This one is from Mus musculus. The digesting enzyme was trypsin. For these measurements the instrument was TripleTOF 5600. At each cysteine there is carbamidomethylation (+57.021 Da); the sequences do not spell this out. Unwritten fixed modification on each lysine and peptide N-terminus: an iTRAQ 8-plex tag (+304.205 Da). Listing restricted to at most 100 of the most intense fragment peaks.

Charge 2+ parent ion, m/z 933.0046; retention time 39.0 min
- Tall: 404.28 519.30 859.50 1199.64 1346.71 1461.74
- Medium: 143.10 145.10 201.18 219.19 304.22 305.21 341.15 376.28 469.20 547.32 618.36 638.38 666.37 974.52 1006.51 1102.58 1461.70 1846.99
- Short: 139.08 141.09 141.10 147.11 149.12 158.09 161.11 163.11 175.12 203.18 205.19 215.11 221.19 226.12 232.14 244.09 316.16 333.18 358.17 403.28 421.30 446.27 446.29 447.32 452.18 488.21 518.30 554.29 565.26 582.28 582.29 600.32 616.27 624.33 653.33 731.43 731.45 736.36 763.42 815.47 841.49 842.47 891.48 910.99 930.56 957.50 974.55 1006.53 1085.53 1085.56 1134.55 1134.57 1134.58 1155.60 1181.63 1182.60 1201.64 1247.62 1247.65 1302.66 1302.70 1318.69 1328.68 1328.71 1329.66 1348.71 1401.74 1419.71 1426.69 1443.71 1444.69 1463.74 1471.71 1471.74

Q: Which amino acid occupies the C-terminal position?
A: Arginine, symbol R.

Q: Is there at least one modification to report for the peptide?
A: No, none.

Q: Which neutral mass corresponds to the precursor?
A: That works out to 1863.995 Da: (m/z − 1.00728) × 2.

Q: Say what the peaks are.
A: y1 175.12 | y2 232.14 | y3 333.18 | y4 446.27 | y5 547.32 | y6 618.36 | y7 731.45 | y8 859.50 | y9 974.52 | y10 1102.58 | y11 1199.64 | y11++ 600.32 | y12 1346.71 | y13 1461.74 | b1 404.28 | b2 519.30 | b3 666.37 | b4 763.42 | b5 891.48 | b6 1006.51 | b7 1134.58 | b8 1247.65 | b9 1318.69 | b10 1419.71 | y1-NH3 158.09 | y2-NH3 215.11 | y3-NH3 316.16 | y8-H2O 841.49 | y8-NH3 842.47 | y9-NH3 957.50 | y10-NH3 1085.56 | y11-H2O 1181.63 | y11-NH3 1182.60 | y12-H2O 1328.68 | y12-NH3 1329.66 | y13-H2O 1443.71 | y13-NH3 1444.69 | b10-H2O 1401.74 | a1 376.28 | a3 638.38 | PQ internal 226.12 | QD internal 244.09 | PQD internal 341.15 | PQDQ internal 469.20 | DFPQ internal 488.21 | PQDQLA internal 653.33 | intact tag 305.21

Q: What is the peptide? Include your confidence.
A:
1) VDFPQDQLATLTGR [near certain, 99%]

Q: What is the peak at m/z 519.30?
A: m/z 519.30 is due to b2, that is, the first 2 residues (VD), charge 1+.

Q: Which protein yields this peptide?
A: Malate dehydrogenase, mitochondrial (Mdh2, P08249), residues 216 to 229.

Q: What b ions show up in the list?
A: b1, b2, b3, b4, b5, b6, b7, b8, b9 and b10.

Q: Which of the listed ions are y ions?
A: y1, y2, y3, y4, y5, y6, y7, y8, y9, y10, y11, y12 and y13.